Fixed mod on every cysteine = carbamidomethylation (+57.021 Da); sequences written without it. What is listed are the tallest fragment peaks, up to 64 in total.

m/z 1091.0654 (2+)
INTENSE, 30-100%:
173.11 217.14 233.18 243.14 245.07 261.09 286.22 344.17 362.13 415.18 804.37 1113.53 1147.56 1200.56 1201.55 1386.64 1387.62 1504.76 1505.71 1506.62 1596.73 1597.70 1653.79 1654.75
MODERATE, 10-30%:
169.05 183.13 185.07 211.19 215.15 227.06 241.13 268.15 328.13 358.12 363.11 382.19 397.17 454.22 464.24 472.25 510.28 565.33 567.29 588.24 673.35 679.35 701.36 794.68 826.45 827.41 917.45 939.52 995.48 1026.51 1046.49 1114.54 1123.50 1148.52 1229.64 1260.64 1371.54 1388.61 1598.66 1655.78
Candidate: LMAPYTPFLTELMYQNLK(+8.01) 0.99
Elemental formula: C96[13C]6H157N19[15N]2O27S2; Error: +1.0 ppm; From protein: Isoleucine--tRNA ligase, cytoplasmic (IARS1, P41252); Position in protein: 768-785; Observed mass: 2180.116 Da
Fragment matches: 217.14 -> a(2), 227.06 -> b(2)-H2O, 245.07 -> b(2), 268.15 -> y(2), 382.19 -> y(3), 510.28 -> y(4), 565.33 -> y(9)-H2O++, 673.35 -> y(5), 804.37 -> y(6), 917.45 -> y(7), 1046.49 -> y(8), 1147.56 -> y(9), 1148.52 -> y(9) 13C, 1260.64 -> y(10), 1504.76 -> y(12), 1505.71 -> y(12) 13C, 1653.79 -> b(14)-H2O

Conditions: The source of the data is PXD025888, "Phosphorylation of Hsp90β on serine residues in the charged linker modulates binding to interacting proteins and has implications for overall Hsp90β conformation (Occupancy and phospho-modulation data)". Sample from Homo sapiens. Hsp90β immunopurified, SDS-PAGE, trypsin/LysC digestion, SILAC heavy reference mixed 1:1; or miST digestion with TiO2 phosphopeptide enrichment. Orbitrap Fusion, nanoLC C18, PRM or DDA. The spectra were recorded on Orbitrap Fusion. Fragment tolerance: 0.5 m/z.